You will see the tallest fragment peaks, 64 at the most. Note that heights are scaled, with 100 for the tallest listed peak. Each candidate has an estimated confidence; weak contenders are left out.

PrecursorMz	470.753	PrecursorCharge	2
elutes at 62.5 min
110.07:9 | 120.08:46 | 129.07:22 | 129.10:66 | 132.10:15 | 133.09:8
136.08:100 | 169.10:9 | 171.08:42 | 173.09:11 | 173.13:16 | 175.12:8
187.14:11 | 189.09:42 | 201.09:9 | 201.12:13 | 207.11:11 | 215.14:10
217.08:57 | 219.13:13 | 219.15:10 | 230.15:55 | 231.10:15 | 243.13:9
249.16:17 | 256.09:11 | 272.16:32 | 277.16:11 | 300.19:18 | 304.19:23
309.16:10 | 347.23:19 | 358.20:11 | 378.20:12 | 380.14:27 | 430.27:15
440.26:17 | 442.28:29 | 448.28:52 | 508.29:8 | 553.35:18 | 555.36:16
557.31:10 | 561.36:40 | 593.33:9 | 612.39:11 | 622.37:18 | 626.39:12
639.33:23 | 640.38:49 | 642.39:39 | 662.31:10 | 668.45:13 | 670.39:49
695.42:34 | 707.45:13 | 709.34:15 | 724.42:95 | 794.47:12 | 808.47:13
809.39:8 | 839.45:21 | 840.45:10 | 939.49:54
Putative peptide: TDYLTKSL
Confidence in the match: 0.99
Alternatives: none close
Modified residues: none
Chemical formula: C42H69N9O15
Calculated mass: 939.4913 Da
Explained intensity: 35%
Backbone bonds with an ion: 7 of 7
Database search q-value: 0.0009
Source protein: A-kinase anchor protein 11 (AKAP11, Q9UKA4)
Location: 904-911
Observed mass: 939.491 Da
Peak annotations:
110.07:9 "?" | 120.08:46 "?" | 129.07:22 "?" | 129.10:66 "?" | 132.10:15 "y1" | 133.09:8 "?"
136.08:100 "immonium Y" | 169.10:9 "?" | 171.08:42 "?" | 173.09:11 "?" | 173.13:16 "?" | 175.12:8 "?"
187.14:11 "?" | 189.09:42 "a2" | 201.09:9 "?" | 201.12:13 "y2-H2O" | 207.11:11 "?" | 215.14:10 "?"
217.08:57 "b2" | 219.13:13 "y2" | 219.15:10 "?" | 230.15:55 "?" | 231.10:15 "?" | 243.13:9 "?"
249.16:17 "?" | 256.09:11 "?" | 272.16:32 "?" | 277.16:11 "?" | 300.19:18 "?" | 304.19:23 "?"
309.16:10 "?" | 347.23:19 "y3" | 358.20:11 "?" | 378.20:12 "YLT internal" | 380.14:27 "b3" | 430.27:15 "y4-H2O"
440.26:17 "?" | 442.28:29 "?" | 448.28:52 "y4" | 508.29:8 "?" | 553.35:18 "?" | 555.36:16 "?"
557.31:10 "?" | 561.36:40 "y5" | 593.33:9 "?" | 612.39:11 "?" | 622.37:18 "?" | 626.39:12 "?"
639.33:23 "?" | 640.38:49 "?" | 642.39:39 "?" | 662.31:10 "?" | 668.45:13 "?" | 670.39:49 "?"
695.42:34 "?" | 707.45:13 "?" | 709.34:15 "?" | 724.42:95 "y6" | 794.47:12 "?" | 808.47:13 "?"
809.39:8 "?" | 839.45:21 "y7" | 840.45:10 "?" | 939.49:54 "?"

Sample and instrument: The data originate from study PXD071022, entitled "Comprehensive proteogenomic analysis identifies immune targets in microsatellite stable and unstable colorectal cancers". The sample comes from Homo sapiens. Recorded for this sample: material: primary tumor tissue (colon); clinical group: colorectal adenocarcinoma; extract: HLA class I peptides (W6/32 immunoprecipitation). The samples were not digested with a protease. Spectra from Orbitrap Ascend.